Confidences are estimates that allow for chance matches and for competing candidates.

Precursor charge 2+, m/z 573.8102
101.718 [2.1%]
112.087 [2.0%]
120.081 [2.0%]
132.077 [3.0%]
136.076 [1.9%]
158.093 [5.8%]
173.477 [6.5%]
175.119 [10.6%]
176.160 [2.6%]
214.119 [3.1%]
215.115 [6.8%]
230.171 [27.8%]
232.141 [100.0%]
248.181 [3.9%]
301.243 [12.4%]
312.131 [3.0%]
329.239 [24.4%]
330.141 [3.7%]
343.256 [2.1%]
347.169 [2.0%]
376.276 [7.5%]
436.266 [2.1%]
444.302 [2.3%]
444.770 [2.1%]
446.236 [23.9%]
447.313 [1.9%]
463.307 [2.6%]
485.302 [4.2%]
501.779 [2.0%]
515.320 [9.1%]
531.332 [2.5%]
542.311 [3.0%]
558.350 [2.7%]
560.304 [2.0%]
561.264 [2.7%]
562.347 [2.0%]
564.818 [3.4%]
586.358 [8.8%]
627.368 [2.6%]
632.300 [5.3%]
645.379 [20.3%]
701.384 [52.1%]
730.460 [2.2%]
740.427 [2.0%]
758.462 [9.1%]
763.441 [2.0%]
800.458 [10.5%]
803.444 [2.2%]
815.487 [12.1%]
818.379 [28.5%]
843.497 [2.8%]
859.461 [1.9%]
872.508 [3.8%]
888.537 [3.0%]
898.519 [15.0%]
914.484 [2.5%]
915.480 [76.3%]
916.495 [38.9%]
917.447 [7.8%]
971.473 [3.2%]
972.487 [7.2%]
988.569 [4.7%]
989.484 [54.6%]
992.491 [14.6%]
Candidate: [TMT6plex]-VWADVDGR, probability 0.99
Modified residues: a TMT 6/10/11-plex tag on the N-terminus; Molecular formula: C48[13C]4H80N13[15N]O15; Precursor error: +2.3 ppm; Intensity explained: 59%; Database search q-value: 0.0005; Species: Chlamydomonas reinhardtii
Fragment matches: 232.141 = y2 | 915.480 = b6 | 701.384 = b4 | 818.379 = y7 | 230.171 = whole tag | 329.239 = b1 | 446.236 = y4 | 301.243 = a1 | 175.119 = y1 | 800.458 = b5 | 515.320 = b2 | 586.358 = b3 | 215.115 = y2-17 | 158.093 = y1-17 | 632.300 = y6 | 330.141 = y3-17 | 561.264 = y5 | 112.087 = imm(R-17) | 347.169 = y3

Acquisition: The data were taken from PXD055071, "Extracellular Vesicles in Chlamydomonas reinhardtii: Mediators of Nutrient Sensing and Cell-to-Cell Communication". The sample analysed here came from Chlamydomonas reinhardtii. Recorded for this sample: material: extracellular vesicles from culture medium. The peptides result from digestion with trypsin. Fragmentation: HCD; instrument: Orbitrap Fusion.